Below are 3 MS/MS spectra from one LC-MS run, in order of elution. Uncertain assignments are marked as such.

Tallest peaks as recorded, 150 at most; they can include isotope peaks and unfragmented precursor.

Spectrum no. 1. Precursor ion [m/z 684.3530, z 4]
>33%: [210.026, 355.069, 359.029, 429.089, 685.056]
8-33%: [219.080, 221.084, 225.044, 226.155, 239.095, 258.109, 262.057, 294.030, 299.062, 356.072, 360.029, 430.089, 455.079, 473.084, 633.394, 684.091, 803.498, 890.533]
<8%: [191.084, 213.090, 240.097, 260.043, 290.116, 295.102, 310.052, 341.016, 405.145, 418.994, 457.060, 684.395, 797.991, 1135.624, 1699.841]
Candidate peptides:
1. DAAM[Oxidation]ALSADAPKPAATTGSTSGIGTSIKK (uncertain)
Ion assignments:
b3 258.109
y8 803.498
y9 890.533
y6 633.394
b4 405.145
y12 1135.624

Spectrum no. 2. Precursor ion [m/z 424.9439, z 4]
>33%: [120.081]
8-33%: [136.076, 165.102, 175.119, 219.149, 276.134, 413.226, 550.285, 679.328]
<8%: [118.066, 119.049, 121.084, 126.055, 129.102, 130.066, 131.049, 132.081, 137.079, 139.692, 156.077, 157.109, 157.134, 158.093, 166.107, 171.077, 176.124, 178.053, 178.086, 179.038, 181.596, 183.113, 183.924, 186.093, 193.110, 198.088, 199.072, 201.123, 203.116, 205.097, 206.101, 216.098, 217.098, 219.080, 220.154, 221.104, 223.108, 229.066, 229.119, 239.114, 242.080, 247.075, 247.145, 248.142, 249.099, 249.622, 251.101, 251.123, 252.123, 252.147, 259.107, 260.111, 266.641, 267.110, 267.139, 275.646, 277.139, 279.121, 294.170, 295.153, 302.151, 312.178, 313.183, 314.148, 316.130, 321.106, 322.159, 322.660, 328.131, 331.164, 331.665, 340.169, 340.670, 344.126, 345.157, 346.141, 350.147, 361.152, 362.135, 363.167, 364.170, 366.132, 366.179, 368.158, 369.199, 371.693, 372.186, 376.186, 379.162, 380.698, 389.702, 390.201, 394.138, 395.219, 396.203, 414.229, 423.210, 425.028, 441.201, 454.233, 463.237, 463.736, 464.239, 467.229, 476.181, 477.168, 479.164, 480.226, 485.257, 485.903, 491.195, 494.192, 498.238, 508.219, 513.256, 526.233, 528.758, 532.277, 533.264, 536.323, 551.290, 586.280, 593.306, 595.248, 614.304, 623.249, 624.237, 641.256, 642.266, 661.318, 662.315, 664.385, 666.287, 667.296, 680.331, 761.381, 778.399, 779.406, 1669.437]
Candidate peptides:
1. FQSYDMFVEHTHR (secure)
Theoretical neutral mass: 1695.7464 Da | Intensity explained: 84% | Cleavages seen: 11 of 12 | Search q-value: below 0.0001 | Order not shown by the fragments: F1-Q2
Ion assignments:
imm(F) 120.081
b2 276.134
int FV-CO 219.149
y5 679.328
y1 175.119
y4 550.285
y3 413.226
imm(Y) 136.076
b3 363.167
y2 312.178
b2-NH3 259.107
y7++ 463.237
y6++ 389.702
imm(F) iso1 121.084
int SY-CO 223.108
b3-H2O 345.157
int FV 247.145
y4++ 275.646
b5 641.256
y6 778.399
y5 iso1 680.331
int VE-CO 201.123
int SYD 366.132
y4 iso1 551.290
int HT 239.114
int EH 267.110
int HT-H2O 221.104
b2 iso1 277.139
int EH-H2O 249.099
y5-H2O++ 331.164
int DM-CO 219.080
y4-H2O++ 266.641
y5-H2O 661.318
y6++ iso1 390.201
y3 iso1 414.229
y7++ iso1 463.736
b12+++ 508.219
y5++ 340.169
int FV-CO iso1 220.154
int VEH 366.179
int VE 229.119
int DM 247.075
b5-H2O 623.249
int QS-H2O 198.088
y4-H2O 532.277
y6 iso1 779.406
y5-H2O iso1 662.315
y2-NH3 295.153
a2 248.142
y1-NH3 158.093
int EHT-H2O 350.147
b2-NH3 iso1 260.111
y3-H2O 395.219
y8++ 528.758
imm(Y) iso1 137.079
int QS 216.098
b3-NH3 346.141
int QSYD 494.192
y5-H2O++ iso1 331.665
y2 iso1 313.183
int EHT 368.158
int QSY-H2O 361.152
y5++ iso1 340.670
int FVE 376.186
y1 iso1 176.124
b3 iso1 364.170
y6-H2O++ 380.698
y4-NH3 533.264
int SY 251.101
b4 526.233
y7-H2O++ 454.233
y3-NH3 396.203
a4 498.238
y7++ iso2 464.239
y2-H2O 294.170
int QSY 379.162
int VEHT 467.229
y1-H2O 157.109

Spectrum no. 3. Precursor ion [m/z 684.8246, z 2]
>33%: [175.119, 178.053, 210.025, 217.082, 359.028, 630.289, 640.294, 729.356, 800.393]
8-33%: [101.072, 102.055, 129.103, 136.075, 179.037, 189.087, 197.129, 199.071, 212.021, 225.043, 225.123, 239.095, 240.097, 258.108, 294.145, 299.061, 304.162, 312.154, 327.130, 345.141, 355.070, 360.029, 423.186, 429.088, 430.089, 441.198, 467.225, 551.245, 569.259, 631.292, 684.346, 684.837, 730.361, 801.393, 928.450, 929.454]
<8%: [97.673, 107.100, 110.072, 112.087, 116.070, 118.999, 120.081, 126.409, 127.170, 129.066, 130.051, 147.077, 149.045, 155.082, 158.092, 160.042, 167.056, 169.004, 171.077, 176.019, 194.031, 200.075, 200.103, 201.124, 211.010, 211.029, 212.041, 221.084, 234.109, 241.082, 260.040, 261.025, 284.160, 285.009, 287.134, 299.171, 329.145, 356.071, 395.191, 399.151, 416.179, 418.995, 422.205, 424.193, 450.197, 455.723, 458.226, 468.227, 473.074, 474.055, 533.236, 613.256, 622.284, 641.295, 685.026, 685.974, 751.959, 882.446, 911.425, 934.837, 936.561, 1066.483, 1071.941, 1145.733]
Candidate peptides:
1. [Gln->pyro-Glu]-QLSEQAVYYER (secure)
Theoretical neutral mass: 1367.6357 Da | Intensity explained: 62% | Cleavages seen: 9 of 10 | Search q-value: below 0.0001 | Order not shown by the fragments: Q1-L2
Ion assignments:
y4 630.289
y6 800.393
y5 729.356
y1 175.119
b6 640.294
int SE 217.082
int SE-H2O 199.071
y3 467.225
y7 928.450
imm(E) 102.055
y4 iso1 631.292
b4-H2O 423.186
int SEQ 345.141
b4 441.198
y6 iso1 801.393
b5 569.259
b3 312.154
y2 304.162
int EQ-H2O 240.097
int SEQ-H2O 327.130
y5 iso1 730.361
int SE-CO 189.087
imm(Y) 136.075
int EQ 258.108
a2 197.129
imm(Q) 101.072
b2 225.123
b3-H2O 294.145
b5-H2O 551.245
y7 iso1 929.454
b6 iso1 641.295
y7-NH3 911.425
int LSEQ 458.226
int QA 200.103
b6-H2O 622.284
y3-NH3 450.197
y4-NH3 613.256
int SEQA 416.179
y3 iso1 468.227
int QAV 299.171
a3 284.160
int LS 201.124
b4-H2O iso1 424.193
y2-NH3 287.134
int EQA 329.145
y1-NH3 158.092
y7-H2O++ 455.723
imm(R-NH3) 112.087
int SE-H2O iso1 200.075

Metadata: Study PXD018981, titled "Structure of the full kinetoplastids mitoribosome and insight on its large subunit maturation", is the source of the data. The study's record names Leishmania tarentolae and Trypanosoma cruzi cruzi. Digestion enzyme: trypsin. Spectra were acquired on Q Exactive.